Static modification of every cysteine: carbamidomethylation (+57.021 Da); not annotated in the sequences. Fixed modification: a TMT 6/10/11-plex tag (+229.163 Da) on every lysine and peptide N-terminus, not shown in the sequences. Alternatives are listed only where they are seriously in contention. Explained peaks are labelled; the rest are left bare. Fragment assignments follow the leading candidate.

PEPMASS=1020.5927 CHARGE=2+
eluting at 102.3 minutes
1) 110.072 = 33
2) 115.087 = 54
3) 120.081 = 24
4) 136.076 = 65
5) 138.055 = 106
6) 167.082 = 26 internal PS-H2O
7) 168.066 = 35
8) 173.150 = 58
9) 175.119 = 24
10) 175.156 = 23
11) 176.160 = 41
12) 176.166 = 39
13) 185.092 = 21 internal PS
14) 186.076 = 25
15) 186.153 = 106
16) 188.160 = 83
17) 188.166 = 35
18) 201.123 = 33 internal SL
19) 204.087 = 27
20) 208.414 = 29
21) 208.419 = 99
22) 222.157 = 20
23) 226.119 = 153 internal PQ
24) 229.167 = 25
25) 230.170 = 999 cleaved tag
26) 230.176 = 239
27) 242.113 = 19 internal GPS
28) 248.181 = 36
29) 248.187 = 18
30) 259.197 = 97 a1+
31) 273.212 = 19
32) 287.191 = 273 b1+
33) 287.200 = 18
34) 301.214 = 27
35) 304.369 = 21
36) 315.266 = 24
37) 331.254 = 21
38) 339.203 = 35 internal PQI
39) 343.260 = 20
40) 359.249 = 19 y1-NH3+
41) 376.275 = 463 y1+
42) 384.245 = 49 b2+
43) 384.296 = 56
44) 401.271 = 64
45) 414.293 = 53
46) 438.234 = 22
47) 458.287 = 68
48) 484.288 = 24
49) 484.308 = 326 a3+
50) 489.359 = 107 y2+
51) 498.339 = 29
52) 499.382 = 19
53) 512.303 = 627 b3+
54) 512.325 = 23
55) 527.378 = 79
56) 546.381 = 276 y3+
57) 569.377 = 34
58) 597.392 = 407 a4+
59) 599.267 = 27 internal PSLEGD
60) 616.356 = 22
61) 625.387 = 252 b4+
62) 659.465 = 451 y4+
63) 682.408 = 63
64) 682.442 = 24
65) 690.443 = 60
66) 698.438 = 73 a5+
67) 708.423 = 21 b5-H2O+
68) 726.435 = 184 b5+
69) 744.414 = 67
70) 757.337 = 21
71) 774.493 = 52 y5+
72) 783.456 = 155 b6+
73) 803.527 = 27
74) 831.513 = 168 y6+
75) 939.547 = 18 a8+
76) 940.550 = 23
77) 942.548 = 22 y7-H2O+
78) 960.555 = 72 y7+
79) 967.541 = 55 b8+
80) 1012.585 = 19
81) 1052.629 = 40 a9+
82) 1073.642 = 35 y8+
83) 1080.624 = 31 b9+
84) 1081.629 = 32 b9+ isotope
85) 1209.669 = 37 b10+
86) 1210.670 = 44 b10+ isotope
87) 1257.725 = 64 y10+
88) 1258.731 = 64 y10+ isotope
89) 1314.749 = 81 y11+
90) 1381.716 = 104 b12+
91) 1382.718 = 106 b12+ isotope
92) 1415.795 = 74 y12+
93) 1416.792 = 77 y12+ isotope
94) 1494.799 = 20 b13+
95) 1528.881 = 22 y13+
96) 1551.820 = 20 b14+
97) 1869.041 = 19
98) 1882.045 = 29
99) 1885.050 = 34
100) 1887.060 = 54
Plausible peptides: {"GPQITGPSLEGDLGLK": "confident"}
Chemical formula: C85[13C]8H156N20[15N]2O28
Theoretical neutral mass: 2039.1669 Da
Error: +2.0 ppm
Backbone bonds with an ion: 14 of 15
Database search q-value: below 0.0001
Organism: Homo sapiens
Measured neutral mass: 2039.171 Da

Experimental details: Sample species: Homo sapiens. Human cells were infected with SARS-CoV-2 and their proteome and translatome were profiled at 2, 6, 10 and 24 hours after infection. Samples were multiplexed with TMT labelling, with a bridge channel of control sample, and the pooled multiplex was fractionated by high-pH reversed-phase chromatography. Sample details: run type: fraction series; material: cells; fraction: 4. Proteolytic enzyme: trypsin. Fragmentation by HCD; spectra measured on Q Exactive HF.